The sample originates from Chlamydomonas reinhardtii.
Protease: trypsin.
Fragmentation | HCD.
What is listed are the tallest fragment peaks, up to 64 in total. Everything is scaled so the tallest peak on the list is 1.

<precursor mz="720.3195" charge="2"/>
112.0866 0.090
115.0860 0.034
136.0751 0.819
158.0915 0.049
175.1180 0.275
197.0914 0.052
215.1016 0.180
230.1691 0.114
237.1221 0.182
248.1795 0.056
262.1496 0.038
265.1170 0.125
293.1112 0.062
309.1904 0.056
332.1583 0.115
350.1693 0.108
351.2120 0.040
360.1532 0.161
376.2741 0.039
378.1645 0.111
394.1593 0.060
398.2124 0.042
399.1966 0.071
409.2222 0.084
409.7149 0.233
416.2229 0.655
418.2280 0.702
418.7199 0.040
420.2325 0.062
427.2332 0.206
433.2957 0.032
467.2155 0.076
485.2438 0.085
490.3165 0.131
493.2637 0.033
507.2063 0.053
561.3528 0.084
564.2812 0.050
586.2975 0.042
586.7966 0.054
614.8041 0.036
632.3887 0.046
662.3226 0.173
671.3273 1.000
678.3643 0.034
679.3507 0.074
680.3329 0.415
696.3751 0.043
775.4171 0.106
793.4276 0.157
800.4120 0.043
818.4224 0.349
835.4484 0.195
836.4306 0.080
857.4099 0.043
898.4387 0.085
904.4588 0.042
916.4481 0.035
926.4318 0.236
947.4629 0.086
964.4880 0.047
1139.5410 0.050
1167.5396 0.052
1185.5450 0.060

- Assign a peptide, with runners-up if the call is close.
  (+42.01)-ATYEPPRS(+79.97)PGSR (very high, 99%)

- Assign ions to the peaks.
  175.1180 is y1, 262.1496 is y2, 416.2229 is y4, 467.2155 is y8²⁺, 215.1016 is b2, 378.1645 is b3, 507.2063 is b4, 857.4099 is b7, 158.0915 is y1-NH3, 398.2124 is y4-H2O, 399.1966 is y4-NH3, 485.2438 is y5-H3PO4, 835.4484 is y8-H3PO4, 418.2280 is y8-H3PO4²⁺, 964.4880 is y9-H3PO4, 564.2812 is y10-H3PO4²⁺, 614.8041 is y11-H3PO4²⁺, 197.0914 is b2-H2O, 360.1532 is b3-H2O, 926.4318 is b8-H3PO4, 1167.5396 is b11-H3PO4, 350.1693 is a3, 671.3273 is precursor-H3PO4²⁺, 237.1221 is int TY-CO, 265.1170 is int TY, 293.1112 is int YE, 351.2120 is int PPR, 394.1593 is int TYE, 112.0866 is imm(R-NH3), 136.0751 is imm(Y)

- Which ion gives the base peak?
  Ion precursor-H3PO4²⁺ is the peak at m/z 671.3273: the whole peptide after loss of phosphoric acid.

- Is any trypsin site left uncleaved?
  The count is 1, after R7.

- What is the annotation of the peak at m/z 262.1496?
  For m/z 262.1496, the assignment is y2: the last 2 residues (SR), charge 1+.